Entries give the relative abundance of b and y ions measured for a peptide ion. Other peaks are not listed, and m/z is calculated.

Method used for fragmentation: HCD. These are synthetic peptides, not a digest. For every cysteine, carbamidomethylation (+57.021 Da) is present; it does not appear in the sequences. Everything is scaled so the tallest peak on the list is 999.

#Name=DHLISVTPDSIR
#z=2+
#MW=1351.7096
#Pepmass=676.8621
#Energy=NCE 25
1100.631[280] y10 | 987.547[539] y9 | 978.489[10] b9
874.463[769] y8 | 787.431[170] y7 | 766.409[60] b7
688.362[290] y6 | 665.362[50] b6 | 619.349[110] y11 2+
587.315[170] y5 | 566.293[100] b5 | 479.261[430] b4
375.235[80] y3 | 366.177[999] b3 | 253.093[759] b2
175.119[20] y1
$$$$

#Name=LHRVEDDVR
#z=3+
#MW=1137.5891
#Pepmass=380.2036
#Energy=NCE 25
732.352[40] y6 | 633.284[20] y5 | 513.260[999] y8 2+
504.241[60] y4 | 444.730[270] y7 2+ | 433.212[40] b7 2+
407.251[10] b3 | 389.214[60] y3 | 375.698[10] b6 2+
318.185[30] b5 2+ | 274.187[170] y2 | 251.150[70] b2
175.119[80] y1
$$$$

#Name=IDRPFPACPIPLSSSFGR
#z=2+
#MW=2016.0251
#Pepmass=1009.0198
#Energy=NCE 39
1632.820[500] y15 | 1535.767[140] y14 | 1388.699[609] y13
1291.646[100] y12 | 1220.609[220] y11 | 1167.598[270] b10
1060.579[729] y10 | 957.461[310] b8 | 894.964[659] y16 2+
850.442[649] y8 | 797.430[150] b7 | 640.305[140] y6
629.341[130] b5 | 553.273[120] y5 | 466.241[150] y4
385.219[699] b3 | 379.209[110] y3 | 232.140[110] y2
229.118[150] b2 | 175.119[999] y1
$$$$

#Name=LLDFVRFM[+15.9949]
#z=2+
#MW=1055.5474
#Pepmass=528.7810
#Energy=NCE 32
943.471[180] y7 | 830.387[999] y6 | 744.440[20] b6
715.360[280] y5 | 568.291[130] y4 | 469.223[90] y3
358.183[10] y5 2+ | 342.202[100] b3 | 313.122[30] y2
227.175[170] b2 | 166.053[20] y1
$$$$